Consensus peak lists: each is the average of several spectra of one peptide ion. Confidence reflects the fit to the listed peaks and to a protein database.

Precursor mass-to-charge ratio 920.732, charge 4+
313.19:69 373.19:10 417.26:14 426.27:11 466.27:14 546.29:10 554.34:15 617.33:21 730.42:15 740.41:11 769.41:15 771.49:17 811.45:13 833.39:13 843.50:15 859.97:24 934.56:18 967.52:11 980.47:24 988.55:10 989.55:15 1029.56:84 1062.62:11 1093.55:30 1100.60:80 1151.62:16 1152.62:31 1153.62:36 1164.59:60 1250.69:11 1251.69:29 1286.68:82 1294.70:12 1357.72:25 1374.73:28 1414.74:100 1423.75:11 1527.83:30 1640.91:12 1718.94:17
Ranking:
  Q[-17.0265]ANQALSHFIAPLPFQNTPVVETMQYGALLGGKR	90%
Modified residues: cyclisation to pyroglutamate on Q1
Matched intensity: 46%
Bonds covered: 14 of 33
Fragment assignments: y4 (417.26), y8 (771.49), y9 +Y (934.56), y10 +Q (1062.62), y12 +TM (1294.70), y13 +E (1423.75), y15^2 +VV (811.45), y16 +P (1718.94), y16^2 (859.97), y18^2 +NT (967.52), y21^2 +PFQ (1153.62), y21^3 (769.41), b8 (833.39), b9 +F (980.47), b10 +I (1093.55), b11 +A (1164.59), b13 +PL (1374.73), y28-17^2 (1527.83), b13-17 (1357.72), internal QAL (313.19), internal PFQ (373.19)

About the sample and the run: The specimen is from Escherichia coli. Peptides were fragmented with HCD.